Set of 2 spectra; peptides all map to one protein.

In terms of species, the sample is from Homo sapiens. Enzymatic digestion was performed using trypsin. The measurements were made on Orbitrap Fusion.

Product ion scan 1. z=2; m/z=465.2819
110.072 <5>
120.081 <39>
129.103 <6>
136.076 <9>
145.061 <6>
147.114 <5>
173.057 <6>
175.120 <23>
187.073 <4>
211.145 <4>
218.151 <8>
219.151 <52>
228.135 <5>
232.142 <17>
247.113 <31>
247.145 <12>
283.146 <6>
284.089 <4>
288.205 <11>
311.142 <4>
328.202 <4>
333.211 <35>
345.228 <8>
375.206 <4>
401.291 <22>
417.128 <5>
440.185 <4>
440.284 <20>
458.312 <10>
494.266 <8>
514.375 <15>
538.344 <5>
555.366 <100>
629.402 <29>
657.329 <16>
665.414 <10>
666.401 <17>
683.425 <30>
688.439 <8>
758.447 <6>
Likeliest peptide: FVQPLLGR (confidence 99%)
Ions assigned: 175.120 y1 +R, 232.142 y2 +G, 345.228 y3 +L, 458.312 y4 +L, 555.366 y5 +P, 683.425 y6 +Q, 247.145 b2 +FV, 375.206 b3 +Q, 328.202 y3-17, 538.344 y5-17, 666.401 y6-17, 219.151 a2, 211.145 int(PL), 228.135 int(VQ), 120.081 immonium F
Probably co-isolated: DGEDIILR [z=2] - 173.057 b2, 288.205 y2, 401.291 y3, 417.128 b4, 514.375 y4, 629.402 y5, 758.447 y6

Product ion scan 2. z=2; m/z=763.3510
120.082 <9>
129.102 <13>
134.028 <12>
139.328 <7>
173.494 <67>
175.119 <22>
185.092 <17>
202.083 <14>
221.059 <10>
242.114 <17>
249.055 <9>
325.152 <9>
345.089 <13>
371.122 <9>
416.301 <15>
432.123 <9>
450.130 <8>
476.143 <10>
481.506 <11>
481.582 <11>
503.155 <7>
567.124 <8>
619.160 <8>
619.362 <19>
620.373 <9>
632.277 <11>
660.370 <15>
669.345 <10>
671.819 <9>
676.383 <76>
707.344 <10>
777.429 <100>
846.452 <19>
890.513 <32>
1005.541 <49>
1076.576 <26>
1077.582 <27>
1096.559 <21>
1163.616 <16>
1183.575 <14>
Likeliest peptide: C[+58.0055]SNSADITGPSFIR (confidence 99%)
Ions assigned: 175.119 y1 +R, 619.362 y5, 676.383 y6 +G, 777.429 y7 +T, 890.513 y8 +I, 1005.541 y9 +D, 1076.576 y10 +A, 1163.616 y11 +S, 249.055 b2 +C[+58.0055]S, 450.130 b4 +NS, 345.089 b3-18, 432.123 b4-18, 503.155 b5-18, 619.160 b6-17, 134.028 a1, 221.059 a2, 185.092 int(PS), 202.083 int(SN), 242.114 int(GPS), 120.082 immonium F, 1077.582 y10 M+1

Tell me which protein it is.
Rho GTPase-activating protein 29 (ARHGAP29, Q52LW3).

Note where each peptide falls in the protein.
FVQPLLGR (289-296), CSNSADITGPSFIR (518-531).

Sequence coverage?
Of the 1261 residues in the protein, the peptides cover 22, or 2%.